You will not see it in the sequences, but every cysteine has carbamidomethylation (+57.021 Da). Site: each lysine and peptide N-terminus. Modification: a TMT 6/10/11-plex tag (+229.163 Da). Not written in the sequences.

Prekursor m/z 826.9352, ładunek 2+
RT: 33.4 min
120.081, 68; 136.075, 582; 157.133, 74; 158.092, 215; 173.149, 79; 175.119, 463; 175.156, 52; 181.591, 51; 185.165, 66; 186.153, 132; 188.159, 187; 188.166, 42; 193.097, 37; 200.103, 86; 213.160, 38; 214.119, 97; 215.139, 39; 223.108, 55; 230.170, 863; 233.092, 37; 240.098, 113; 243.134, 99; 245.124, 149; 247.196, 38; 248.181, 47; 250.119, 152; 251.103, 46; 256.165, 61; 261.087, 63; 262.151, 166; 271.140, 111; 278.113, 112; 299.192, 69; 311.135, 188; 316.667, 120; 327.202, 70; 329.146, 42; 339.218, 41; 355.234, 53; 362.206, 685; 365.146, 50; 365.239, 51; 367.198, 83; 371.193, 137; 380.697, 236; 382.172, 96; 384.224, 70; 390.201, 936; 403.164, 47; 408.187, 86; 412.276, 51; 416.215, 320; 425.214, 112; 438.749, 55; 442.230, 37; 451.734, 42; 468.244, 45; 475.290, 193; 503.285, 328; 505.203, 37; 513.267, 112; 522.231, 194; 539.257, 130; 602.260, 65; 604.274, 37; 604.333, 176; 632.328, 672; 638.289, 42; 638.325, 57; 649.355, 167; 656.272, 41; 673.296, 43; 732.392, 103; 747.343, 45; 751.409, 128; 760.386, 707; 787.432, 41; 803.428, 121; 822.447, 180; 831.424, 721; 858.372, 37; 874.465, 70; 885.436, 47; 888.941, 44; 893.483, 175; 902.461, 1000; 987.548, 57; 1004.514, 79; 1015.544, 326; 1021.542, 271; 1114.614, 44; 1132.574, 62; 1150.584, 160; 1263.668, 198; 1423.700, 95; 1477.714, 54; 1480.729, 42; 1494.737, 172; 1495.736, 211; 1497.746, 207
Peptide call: CLEQAALVNYSR
Assignment confidence: 0.99
Lower-ranked matches: none in contention
Elemental formula: C68[13C]4H118N19[15N]O22S | Theoretical neutral mass: 1651.8555 Da | Precursor error: +0.2 ppm | Intensity explained: 76% | Bond coverage: 11 of 11 | Protein: Calcium-dependent secretion activator 1 (Cadps, Q62717) | Protein positions: 839-850 | Organism: Rattus norvegicus | Precursor neutral mass: 1651.856 Da
Matched peaks:
- y1+, 175.119
- y2+, 262.151
- y3+, 425.214
- y4+, 539.257
- y5+, 638.325
- y6+, 751.409
- y7+, 822.447
- y8+, 893.483
- y9+, 1021.542
- y10+, 1150.584
- y11+, 1263.668
- b1+, 390.201
- b2+, 503.285
- b3+, 632.328
- b4+, 760.386
- b5+, 831.424
- b6+, 902.461
- b7+, 1015.544
- b8+, 1114.614
- y1-NH3+, 158.092
- y2-NH3+, 245.124
- y3-NH3+, 408.187
- y4-NH3+, 522.231
- y9-NH3+, 1004.514
- y10-H2O+, 1132.574
- b6-NH3+, 885.436
- a1+, 362.206
- a2+, 475.290
- a3+, 604.333
- a4+, 732.392
- a5+, 803.428
- a6+, 874.465
- a7+, 987.548
- internal LV-CO, 185.165
- internal QA, 200.103
- internal LV, 213.160
- internal VN, 214.119
- internal LE-CO, 215.139
- internal YS-CO, 223.108
- internal YS-H2O, 233.092
- internal LE, 243.134
- internal NY-CO, 250.119
- internal YS, 251.103
- internal AAL, 256.165
- internal QAA, 271.140
- internal NY, 278.113
- internal EQA-H2O, 311.135
- internal LVN, 327.202
- internal EQA, 329.146
- internal AALV, 355.234
- internal NYS, 365.146
- internal LEQ, 371.193
- internal QAAL, 384.224
- internal LEQA, 442.230
- immonium Y, 136.075
- cleaved tag, 230.170

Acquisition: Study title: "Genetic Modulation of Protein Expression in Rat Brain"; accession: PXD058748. The sample was sourced from Rattus norvegicus. Conditions of this sample: material: whole brain. Enzymatic digestion was performed using trypsin. Instrument: Orbitrap Fusion; fragmentation: HCD.